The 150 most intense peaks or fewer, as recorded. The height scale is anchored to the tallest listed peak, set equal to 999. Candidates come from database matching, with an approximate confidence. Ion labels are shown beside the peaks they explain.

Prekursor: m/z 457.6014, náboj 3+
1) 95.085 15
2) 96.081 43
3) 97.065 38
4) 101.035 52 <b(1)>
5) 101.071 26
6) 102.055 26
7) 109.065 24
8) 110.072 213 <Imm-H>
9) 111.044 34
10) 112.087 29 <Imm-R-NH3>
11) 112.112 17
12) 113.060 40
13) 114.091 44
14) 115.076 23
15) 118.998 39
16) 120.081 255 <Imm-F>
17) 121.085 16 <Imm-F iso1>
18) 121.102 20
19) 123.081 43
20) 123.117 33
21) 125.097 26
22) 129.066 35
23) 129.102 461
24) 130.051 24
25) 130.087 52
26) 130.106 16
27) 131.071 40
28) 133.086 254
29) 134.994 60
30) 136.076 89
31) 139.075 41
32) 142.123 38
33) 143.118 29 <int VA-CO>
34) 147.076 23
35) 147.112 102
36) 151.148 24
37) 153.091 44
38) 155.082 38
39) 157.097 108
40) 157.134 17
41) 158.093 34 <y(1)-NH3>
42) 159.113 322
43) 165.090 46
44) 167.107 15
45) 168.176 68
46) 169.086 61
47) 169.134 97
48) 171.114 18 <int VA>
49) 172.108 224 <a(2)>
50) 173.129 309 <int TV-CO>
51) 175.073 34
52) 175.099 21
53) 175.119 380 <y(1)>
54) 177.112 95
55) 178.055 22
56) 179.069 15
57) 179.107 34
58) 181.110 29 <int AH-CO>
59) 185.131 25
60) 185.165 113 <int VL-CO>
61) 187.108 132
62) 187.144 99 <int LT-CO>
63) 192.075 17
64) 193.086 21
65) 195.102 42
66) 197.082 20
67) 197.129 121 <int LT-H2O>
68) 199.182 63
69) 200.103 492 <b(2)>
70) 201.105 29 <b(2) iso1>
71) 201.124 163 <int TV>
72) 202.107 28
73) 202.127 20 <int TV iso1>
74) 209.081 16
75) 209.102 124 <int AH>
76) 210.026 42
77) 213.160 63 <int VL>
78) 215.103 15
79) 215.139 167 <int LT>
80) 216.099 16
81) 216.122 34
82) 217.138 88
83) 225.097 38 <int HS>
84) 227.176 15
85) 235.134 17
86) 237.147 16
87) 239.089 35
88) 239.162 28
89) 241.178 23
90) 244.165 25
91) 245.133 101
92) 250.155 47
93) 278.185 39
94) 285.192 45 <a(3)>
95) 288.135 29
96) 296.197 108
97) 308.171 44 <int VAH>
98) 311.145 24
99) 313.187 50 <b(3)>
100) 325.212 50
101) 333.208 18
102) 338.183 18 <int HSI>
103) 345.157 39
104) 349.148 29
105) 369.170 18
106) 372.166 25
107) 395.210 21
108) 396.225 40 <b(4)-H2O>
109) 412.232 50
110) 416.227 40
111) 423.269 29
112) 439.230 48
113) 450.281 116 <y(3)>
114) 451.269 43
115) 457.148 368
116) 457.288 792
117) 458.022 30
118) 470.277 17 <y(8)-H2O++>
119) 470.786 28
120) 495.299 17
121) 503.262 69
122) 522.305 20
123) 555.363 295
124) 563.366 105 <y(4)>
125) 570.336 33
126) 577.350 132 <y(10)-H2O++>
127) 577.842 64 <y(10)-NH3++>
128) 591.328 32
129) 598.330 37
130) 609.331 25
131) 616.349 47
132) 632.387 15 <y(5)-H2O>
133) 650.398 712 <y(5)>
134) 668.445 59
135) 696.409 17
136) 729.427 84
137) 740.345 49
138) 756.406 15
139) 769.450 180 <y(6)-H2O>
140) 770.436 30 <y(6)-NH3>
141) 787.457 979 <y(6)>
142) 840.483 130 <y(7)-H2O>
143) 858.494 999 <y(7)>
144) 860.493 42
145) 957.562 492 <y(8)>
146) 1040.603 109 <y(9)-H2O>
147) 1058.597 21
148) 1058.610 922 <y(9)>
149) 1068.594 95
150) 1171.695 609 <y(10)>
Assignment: (+43.01)-GVLTVAHSIFKR (strong, 85%)
PTMs: carbamylation on the N-terminus; Elemental formula: C62H103N19O16; Calculated monoisotopic mass: 1369.7830 Da; Precursor mass error: -0.5 ppm; Bond coverage: 10 of 11; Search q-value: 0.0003; Protein match: Importin alpha re-exporter (CSE1, P33307); Position in protein: 142-153; Neutral mass: 1369.782 Da

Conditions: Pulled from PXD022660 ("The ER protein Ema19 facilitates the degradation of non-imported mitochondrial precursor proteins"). Species listed for the study: Chlamydomonas reinhardtii and Saccharomyces cerevisiae. Recorded for this sample: material: cell lysate; medium: full medium with 2% glucose; extract: GFP-Trap co-immunoprecipitation, on-bead tryptic digest. The digest was prepared with trypsin. Instrument: Q Exactive HF. Fragment peaks have been charge-reduced to 1+ wherever their charge could be determined.